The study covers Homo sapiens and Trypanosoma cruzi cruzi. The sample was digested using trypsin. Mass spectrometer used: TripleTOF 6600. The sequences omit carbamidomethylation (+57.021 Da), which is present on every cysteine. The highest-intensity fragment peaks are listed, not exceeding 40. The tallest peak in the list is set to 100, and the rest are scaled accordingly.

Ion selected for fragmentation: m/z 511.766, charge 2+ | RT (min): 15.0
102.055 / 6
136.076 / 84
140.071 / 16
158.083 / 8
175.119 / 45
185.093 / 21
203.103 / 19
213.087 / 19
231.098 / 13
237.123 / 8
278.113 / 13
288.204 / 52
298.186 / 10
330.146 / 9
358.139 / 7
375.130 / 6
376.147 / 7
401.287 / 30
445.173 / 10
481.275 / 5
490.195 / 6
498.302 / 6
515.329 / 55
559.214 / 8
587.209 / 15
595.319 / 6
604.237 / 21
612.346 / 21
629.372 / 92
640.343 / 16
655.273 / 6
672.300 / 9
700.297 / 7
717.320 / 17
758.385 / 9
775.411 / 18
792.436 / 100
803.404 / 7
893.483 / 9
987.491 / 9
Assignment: ETYNNIIR
Match confidence: 0.99
Modified residues: none; Chemical formula: C44H71N13O15; Monoisotopic mass: 1021.5193 Da; Taxon: Homo sapiens; Stretches of unproven order: none
Identified fragments:
102.055 / 6 = a1
136.076 / 84 = Y immonium
140.071 / 16 = n/a
158.083 / 8 = n/a
175.119 / 45 = y1
185.093 / 21 = n/a
203.103 / 19 = a2
213.087 / 19 = b2-H2O
231.098 / 13 = b2
237.123 / 8 = n/a
278.113 / 13 = int(YN)
288.204 / 52 = y2
298.186 / 10 = n/a
330.146 / 9 = n/a
358.139 / 7 = n/a
375.130 / 6 = n/a
376.147 / 7 = b3-H2O
401.287 / 30 = y3
445.173 / 10 = n/a
481.275 / 5 = n/a
490.195 / 6 = b4-H2O
498.302 / 6 = y4-NH3
515.329 / 55 = y4
559.214 / 8 = n/a
587.209 / 15 = n/a
595.319 / 6 = n/a
604.237 / 21 = b5-H2O
612.346 / 21 = y5-NH3
629.372 / 92 = y5
640.343 / 16 = n/a
655.273 / 6 = n/a
672.300 / 9 = n/a
700.297 / 7 = n/a
717.320 / 17 = b6-H2O
758.385 / 9 = n/a
775.411 / 18 = y6-NH3
792.436 / 100 = y6
803.404 / 7 = n/a
893.483 / 9 = y7
987.491 / 9 = n/a